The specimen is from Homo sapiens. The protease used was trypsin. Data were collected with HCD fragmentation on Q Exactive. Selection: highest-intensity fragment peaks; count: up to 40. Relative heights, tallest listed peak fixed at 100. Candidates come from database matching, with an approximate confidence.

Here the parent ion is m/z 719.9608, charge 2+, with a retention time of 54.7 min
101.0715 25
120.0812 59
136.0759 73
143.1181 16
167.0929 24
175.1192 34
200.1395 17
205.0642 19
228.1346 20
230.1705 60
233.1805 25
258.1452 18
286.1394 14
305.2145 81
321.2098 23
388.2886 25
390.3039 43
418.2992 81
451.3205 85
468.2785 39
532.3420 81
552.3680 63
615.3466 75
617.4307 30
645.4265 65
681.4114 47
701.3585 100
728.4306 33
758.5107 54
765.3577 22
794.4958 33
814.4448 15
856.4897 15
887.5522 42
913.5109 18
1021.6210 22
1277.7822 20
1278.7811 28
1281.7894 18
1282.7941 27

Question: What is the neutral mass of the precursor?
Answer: That works out to 1437.907 Da: (m/z − 1.00728) × 2.

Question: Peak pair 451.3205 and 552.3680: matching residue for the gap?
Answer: The step is 101.0475; threonine (T) has residue mass 101.0477 and matches it.

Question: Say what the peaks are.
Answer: 451.3205 y1, 552.3680 y2, 681.4114 y3, 794.4958 y4, 1021.6210 y6, 418.2992 b1, 532.3420 b2, 645.4265 b3, 758.5107 b4, 887.5522 b5, 390.3039 a1, 617.4307 a3, 200.1395 internal NL-CO, 228.1346 internal NL, 305.2145 tag ion

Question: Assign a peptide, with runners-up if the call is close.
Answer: [TMTpro]-LNLLETK[TMTpro]
Probability: 0.85
Other candidates: [TMTpro]-INIIETK[TMTpro] (0.10)

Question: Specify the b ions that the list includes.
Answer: b1, b2, b3, b4 and b5.

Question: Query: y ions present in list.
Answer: y1, y2, y3, y4 and y6.

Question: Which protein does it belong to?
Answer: Protein PAT1 homolog 1 (PATL1, Q86TB9), residues 756 to 762 (not unique: other genes encoding it, 1).

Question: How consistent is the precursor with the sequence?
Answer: Calculated m/z: 719.9599; error: +1.3 ppm.